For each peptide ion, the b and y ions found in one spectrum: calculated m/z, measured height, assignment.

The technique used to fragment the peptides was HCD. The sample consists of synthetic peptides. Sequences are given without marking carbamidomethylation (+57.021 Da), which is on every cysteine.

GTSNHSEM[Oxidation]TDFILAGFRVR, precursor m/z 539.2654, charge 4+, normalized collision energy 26
159.076 = 150 <b2>
175.119 = 34 <y1>
353.211 = 67 <y6^2>
360.222 = 46 <y9^3>
409.753 = 300 <y7^2>
430.664 = 71 <b8^2>
466.295 = 353 <y8^2>
481.188 = 29 <b9^2>
538.701 = 95 <b10^2>
539.830 = 1000 <y9^2>
553.284 = 41 <y14^3>
597.343 = 402 <y10^2>
598.970 = 81 <y15^3>
612.235 = 40 <b11^2>
636.984 = 72 <y16^3>
647.867 = 463 <y11^2>
660.648 = 193 <b18^3>
665.995 = 941 <y17^3>
699.678 = 24 <y18^3>
713.285 = 73 <b7>
721.385 = 90 <y12^2>
785.906 = 28 <y13^2>
829.422 = 90 <y14^2>
1076.395 = 58 <b10>

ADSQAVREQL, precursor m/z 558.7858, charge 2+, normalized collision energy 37
132.102 = 58 <y1>
187.071 = 273 <b2>
260.160 = 24 <y2>
274.103 = 47 <b3>
402.162 = 44 <b4>
473.199 = 38 <b5>
545.304 = 321 <y4>
644.373 = 444 <y5>
715.410 = 1000 <y6>
728.369 = 44 <b7>
843.468 = 180 <y7>
857.411 = 42 <b8>
930.500 = 277 <y8>
985.470 = 28 <b9>
1045.527 = 47 <y9>

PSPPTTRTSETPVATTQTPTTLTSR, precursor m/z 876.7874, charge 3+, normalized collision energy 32
175.119 = 88 <y1>
185.092 = 181 <b2>
262.151 = 29 <y2>
282.145 = 44 <b3>
363.199 = 81 <y3>
388.219 = 89 <y7^2>
438.743 = 31 <y8^2>
476.283 = 53 <y4>
577.330 = 74 <y5>
578.286 = 84 <b11^2>
626.812 = 44 <b12^2>
676.346 = 89 <b13^2>
678.378 = 75 <y6>
711.865 = 111 <b14^2>
737.394 = 52 <b7>
737.399 = 52 <y14^2>
775.431 = 1000 <y7>
876.479 = 588 <y8>
927.466 = 36 <b18^2>
1004.537 = 293 <y9>
1054.516 = 63 <b10>
1105.585 = 236 <y10>
1125.582 = 39 <y21^2>
1155.564 = 116 <b11>
1174.109 = 112 <y22^2>
1206.632 = 232 <y11>
1222.635 = 170 <y23^2>
1266.151 = 65 <y24^2>
1277.670 = 165 <y12>
1351.685 = 49 <b13>
1376.738 = 31 <y13>
1422.722 = 71 <b14>
1473.791 = 29 <y14>

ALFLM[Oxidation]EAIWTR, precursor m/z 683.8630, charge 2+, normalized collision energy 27
175.119 = 91 <y1>
185.128 = 319 <b2>
276.167 = 212 <y2>
332.197 = 580 <b3>
445.281 = 98 <b4>
461.726 = 190 <y7^2>
462.246 = 614 <y3>
518.268 = 315 <y8^2>
575.330 = 342 <y4>
591.802 = 612 <y9^2>
592.316 = 198 <b5>
646.367 = 379 <y5>
648.344 = 67 <y10^2>
721.359 = 99 <b6>
775.410 = 643 <y6>
792.396 = 162 <b7>
905.480 = 73 <b8>
922.445 = 1000 <y7>
1035.529 = 566 <y8>
1091.559 = 38 <b9>
1182.598 = 357 <y9>
1192.607 = 13 <b10>

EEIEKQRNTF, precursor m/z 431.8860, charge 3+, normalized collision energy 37
166.086 = 1000 <y1>
259.092 = 108 <b2>
267.134 = 170 <y2>
397.219 = 278 <y6^2>
461.741 = 128 <y7^2>
518.283 = 157 <y8^2>
537.278 = 411 <y4>
665.337 = 900 <y5>
757.373 = 175 <b6>
793.432 = 639 <y6>
922.474 = 453 <y7>

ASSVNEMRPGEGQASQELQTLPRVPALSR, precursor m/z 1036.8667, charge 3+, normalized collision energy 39
159.076 = 177 <b2>
175.119 = 1000 <y1>
246.108 = 62 <b3>
262.151 = 162 <y2>
375.235 = 69 <y3>
448.277 = 247 <y8^2>
504.819 = 160 <y9^2>
543.325 = 684 <y5>
555.343 = 96 <y10^2>
588.262 = 96 <b6>
642.393 = 241 <y6>
672.304 = 59 <b13^2>
675.914 = 440 <y12^2>
707.823 = 69 <b14^2>
740.436 = 84 <y13^2>
847.981 = 78 <y15^2>
875.404 = 624 <b8>
883.500 = 109 <y16^2>
895.547 = 97 <y8>
976.040 = 469 <y18^2>
1069.072 = 82 <y20^2>
1117.598 = 951 <y21^2>
1158.521 = 250 <b11>
1343.601 = 98 <b13>
1414.638 = 159 <b14>
1467.740 = 91 <b28^2>

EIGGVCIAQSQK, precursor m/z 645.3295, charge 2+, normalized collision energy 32
147.113 = 265 <y1>
243.134 = 84 <b2>
275.171 = 79 <y2>
300.155 = 55 <b3>
357.177 = 73 <b4>
362.203 = 307 <y3>
417.711 = 126 <y7^2>
467.245 = 42 <y8^2>
490.262 = 225 <y4>
524.266 = 53 <y10^2>
561.299 = 677 <y5>
674.383 = 290 <y6>
834.414 = 719 <y7>
933.482 = 73 <y8>
990.504 = 103 <y9>
1047.525 = 1000 <y10>

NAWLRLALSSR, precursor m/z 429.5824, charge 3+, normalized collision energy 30
175.119 = 91 <y1>
186.087 = 69 <b2>
262.151 = 28 <y2>
349.183 = 172 <y3>
372.167 = 34 <b3>
401.748 = 88 <y7^2>
458.290 = 647 <y8^2>
462.267 = 153 <y4>
533.304 = 74 <y5>
551.330 = 1000 <y9^2>
586.849 = 265 <y10^2>
646.388 = 84 <y6>

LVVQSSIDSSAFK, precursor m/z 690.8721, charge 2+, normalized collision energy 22
147.113 = 46 <y1>
213.160 = 903 <b2>
294.181 = 52 <y2>
312.228 = 300 <b3>
365.218 = 29 <y3>
427.716 = 3 <y8^2>
440.287 = 170 <b4>
452.250 = 40 <y4>
527.319 = 100 <b5>
535.262 = 180 <y10^2>
539.282 = 79 <y5>
584.796 = 1000 <y11^2>
614.351 = 29 <b6>
634.330 = 52 <y12^2>
654.309 = 170 <y6>
727.435 = 17 <b7>
767.393 = 120 <y7>
842.462 = 20 <b8>
854.425 = 239 <y8>
929.494 = 6 <b9>
941.457 = 625 <y9>
1016.526 = 4 <b10>
1069.516 = 332 <y10>
1087.563 = 6 <b11>
1168.584 = 377 <y11>
1234.631 = 9 <b12>
1267.653 = 17 <y12>

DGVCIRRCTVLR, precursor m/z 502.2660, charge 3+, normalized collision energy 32
173.056 = 102 <b2>
175.119 = 1000 <y1>
272.124 = 132 <b3>
288.203 = 102 <y2>
387.271 = 109 <y3>
402.729 = 205 <y6^2>
429.224 = 155 <b7^2>
432.155 = 53 <b4>
480.780 = 57 <y7^2>
488.319 = 130 <y4>
509.239 = 62 <b8^2>
617.337 = 123 <y9^2>
648.350 = 113 <y5>
665.840 = 384 <b11^2>

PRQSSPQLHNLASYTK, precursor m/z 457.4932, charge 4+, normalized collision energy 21
147.113 = 21 <y1>
191.614 = 12 <b3^2>
235.130 = 65 <b4^2>
248.160 = 26 <y2>
249.632 = 5 <y4^2>
254.161 = 20 <b2>
278.646 = 347 <b5^2>
327.172 = 23 <b6^2>
344.518 = 25 <b9^3>
382.220 = 23 <b3>
382.532 = 82 <b10^3>
391.201 = 21 <b7^2>
398.714 = 13 <y7^2>
411.224 = 63 <y3>
420.227 = 56 <b11^3>
424.563 = 408 <y11^3>
443.906 = 17 <b12^3>
447.743 = 4 <b8^2>
453.574 = 13 <y12^3>
467.243 = 35 <y8^2>
469.252 = 72 <b4>
498.256 = 131 <y4>
516.273 = 23 <b9^2>
523.785 = 83 <y9^2>
525.271 = 6 <y14^3>
556.284 = 243 <b5>
560.953 = 12 <b15^3>
569.293 = 111 <y5>
573.294 = 77 <b10^2>
577.304 = 27 <y15^3>
587.814 = 48 <y10^2>
629.836 = 81 <b11^2>
636.341 = 1000 <y11^2>
665.355 = 28 <b12^2>
679.857 = 39 <y12^2>
682.377 = 34 <y6>
708.871 = 16 <b13^2>
723.373 = 4 <y13^2>
781.395 = 13 <b7>
790.402 = 16 <b14^2>
796.420 = 49 <y7>
933.479 = 20 <y8>
1046.563 = 18 <y9>

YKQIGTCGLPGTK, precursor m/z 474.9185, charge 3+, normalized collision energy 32
147.113 = 86 <y1>
201.621 = 109 <y4^2>
248.160 = 69 <y2>
292.166 = 76 <b2>
305.182 = 115 <y3>
366.689 = 64 <y7^2>
402.235 = 1000 <y4>
417.213 = 14 <y8^2>
420.224 = 92 <b3>
445.724 = 13 <y9^2>
533.308 = 37 <b4>
572.340 = 313 <y6>
590.330 = 58 <b5>
630.342 = 33 <y12^2>
638.821 = 10 <b12^2>
691.377 = 29 <b6>
732.371 = 177 <y7>
833.419 = 22 <y8>
890.440 = 73 <y9>
908.429 = 40 <b8>
1003.524 = 23 <y10>
1131.583 = 8 <y11>